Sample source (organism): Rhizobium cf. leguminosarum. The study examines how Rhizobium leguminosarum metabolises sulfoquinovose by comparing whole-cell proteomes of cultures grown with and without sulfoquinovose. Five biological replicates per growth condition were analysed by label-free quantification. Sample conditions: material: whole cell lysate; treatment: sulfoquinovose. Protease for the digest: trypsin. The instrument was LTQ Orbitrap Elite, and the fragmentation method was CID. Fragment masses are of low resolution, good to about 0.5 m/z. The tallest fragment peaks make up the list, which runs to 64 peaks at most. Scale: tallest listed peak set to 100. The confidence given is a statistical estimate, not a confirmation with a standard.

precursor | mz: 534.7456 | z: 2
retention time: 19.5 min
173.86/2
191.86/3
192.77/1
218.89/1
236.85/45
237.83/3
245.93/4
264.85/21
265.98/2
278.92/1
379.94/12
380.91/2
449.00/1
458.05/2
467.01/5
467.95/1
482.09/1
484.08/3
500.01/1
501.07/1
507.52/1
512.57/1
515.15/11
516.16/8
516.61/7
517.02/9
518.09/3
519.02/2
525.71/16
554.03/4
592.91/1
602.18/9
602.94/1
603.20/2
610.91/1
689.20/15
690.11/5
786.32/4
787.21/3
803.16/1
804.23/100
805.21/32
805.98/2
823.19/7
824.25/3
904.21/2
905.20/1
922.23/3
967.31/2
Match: TYDSSGPDVK
Confidence in the match: 99%
Formula: C45H69N11O19
Theoretical neutral mass: 1067.4771 Da
Error: -0.4 ppm
Bonds covered: 8 of 9
Order not shown by the fragments: P7-D8
Peak labels: 236.85 -> a2; 245.93 -> y2; 264.85 -> b2; 379.94 -> b3; 380.91 -> b3 iso1; 458.05 -> y4; 467.01 -> b4; 467.95 -> b4 iso1; 484.08 -> y9(2+); 515.15 -> y5; 525.71 -> parent-18(2+); 554.03 -> b5; 602.18 -> y6; 689.20 -> y7; 786.32 -> y8-18; 804.23 -> y8; 805.21 -> y8 iso1; 823.19 -> b8; 824.25 -> b8 iso1; 922.23 -> b9